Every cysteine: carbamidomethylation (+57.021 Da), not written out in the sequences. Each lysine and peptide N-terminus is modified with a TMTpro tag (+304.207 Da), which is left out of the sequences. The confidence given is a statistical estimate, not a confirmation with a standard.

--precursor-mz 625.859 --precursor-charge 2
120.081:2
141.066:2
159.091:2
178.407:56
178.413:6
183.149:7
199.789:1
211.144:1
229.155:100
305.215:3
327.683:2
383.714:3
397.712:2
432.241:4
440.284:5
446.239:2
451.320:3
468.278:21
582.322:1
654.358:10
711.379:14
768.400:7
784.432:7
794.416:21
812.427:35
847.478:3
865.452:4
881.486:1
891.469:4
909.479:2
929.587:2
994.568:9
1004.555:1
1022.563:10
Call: YWGTPIPL
Assignment confidence: 80%
Alternative assignments: YWGTPIPI, probability 15%
Peak annotations, taking the likeliest candidate: 229.16 [y2]; 812.43 [b4]; 468.28 [b1]; 794.42 [b4-18]; 711.38 [b3]; 654.36 [b2]; 1022.56 [b6]; 994.57 [a6]; 784.43 [a4]; 440.28 [a1]; 891.47 [b5-18]; 305.22 [whole tag]; 909.48 [b5]; 159.09 [immonium W]; 881.49 [a5]; 211.14 [y2-18]; 1004.56 [b6-18]

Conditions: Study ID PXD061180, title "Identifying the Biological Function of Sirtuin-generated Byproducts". Organism: Homo sapiens. The sample: strain: HCT116; material: cell lysate; extract: soluble fraction after 48-58 °C heat gradient; multiplexed treatments: water control, O-acetyl-ADP-ribose, ADP-ribose, nicotinamide, NAD, AMP (1 mM each). Digestion protease: trypsin. Acquisition: HCD on Orbitrap Fusion Lumos.